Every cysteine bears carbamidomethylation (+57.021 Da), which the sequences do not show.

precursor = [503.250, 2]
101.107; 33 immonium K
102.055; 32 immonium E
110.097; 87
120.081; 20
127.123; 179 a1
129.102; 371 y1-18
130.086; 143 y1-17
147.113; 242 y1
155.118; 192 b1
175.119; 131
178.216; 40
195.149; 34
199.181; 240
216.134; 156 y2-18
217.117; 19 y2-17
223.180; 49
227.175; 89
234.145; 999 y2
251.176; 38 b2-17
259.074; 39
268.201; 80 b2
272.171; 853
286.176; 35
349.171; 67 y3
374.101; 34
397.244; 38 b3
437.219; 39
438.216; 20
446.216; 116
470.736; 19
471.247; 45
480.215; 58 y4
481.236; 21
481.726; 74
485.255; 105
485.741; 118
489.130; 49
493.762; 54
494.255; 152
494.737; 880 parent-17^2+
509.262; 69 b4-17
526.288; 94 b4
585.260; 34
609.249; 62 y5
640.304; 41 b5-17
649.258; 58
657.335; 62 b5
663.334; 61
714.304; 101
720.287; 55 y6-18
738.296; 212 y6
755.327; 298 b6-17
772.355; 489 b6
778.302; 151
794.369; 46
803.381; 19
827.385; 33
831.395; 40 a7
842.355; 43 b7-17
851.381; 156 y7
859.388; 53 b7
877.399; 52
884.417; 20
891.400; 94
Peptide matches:
  [+26.0157]-KLEEMDSK: strong
Calculated monoisotopic mass: 1004.4848 Da; Bonds covered: 7 of 7; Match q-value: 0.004

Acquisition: Sample conditions: run type: standard; material: synthetic tryptic peptide pool. Precursors were fragmented using HCD; instrument: Orbitrap Fusion ETD. The peptides are synthetic standards.